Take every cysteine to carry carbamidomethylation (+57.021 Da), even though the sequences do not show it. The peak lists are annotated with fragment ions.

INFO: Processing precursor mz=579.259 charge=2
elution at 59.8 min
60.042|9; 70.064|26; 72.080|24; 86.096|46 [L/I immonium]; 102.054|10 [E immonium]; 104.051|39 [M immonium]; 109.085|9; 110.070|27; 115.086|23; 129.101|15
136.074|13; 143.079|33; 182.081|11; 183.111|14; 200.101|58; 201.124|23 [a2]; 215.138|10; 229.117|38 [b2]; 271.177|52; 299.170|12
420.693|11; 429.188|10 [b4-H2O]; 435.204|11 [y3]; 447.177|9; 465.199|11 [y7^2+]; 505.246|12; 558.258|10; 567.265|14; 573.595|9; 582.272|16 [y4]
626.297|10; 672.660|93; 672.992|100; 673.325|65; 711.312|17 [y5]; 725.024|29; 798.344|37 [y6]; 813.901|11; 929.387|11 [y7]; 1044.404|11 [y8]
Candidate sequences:
- LDMSEFMER (very likely, 90%)
Modified residues: none
Molecular formula: C48H76N12O17S2
Share of listed intensity explained: 28%
Backbone bonds with an ion: 6 of 8
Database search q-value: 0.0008
Source protein: Chaperone protein ClpC (L484_005193, W9RJJ7)
Protein positions: 71-79
Neutral mass: 1156.503 Da
Residues the ladder does not order: M7-R9

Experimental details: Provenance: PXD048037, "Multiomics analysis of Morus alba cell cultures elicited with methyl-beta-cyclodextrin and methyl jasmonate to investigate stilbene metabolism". The biological source of the sample is Morus alba. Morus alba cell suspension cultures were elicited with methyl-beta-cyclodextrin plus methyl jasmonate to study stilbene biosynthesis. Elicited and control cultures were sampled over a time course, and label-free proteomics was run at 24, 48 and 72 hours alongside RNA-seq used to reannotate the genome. Sample details: material: suspension culture cells; extract: total protein, phenol extraction, tryptic digest; time: 24 h. The digesting enzyme was trypsin. Which instrument and fragmentation? 6550 iFunnel Q-TOF LC/MS and CID.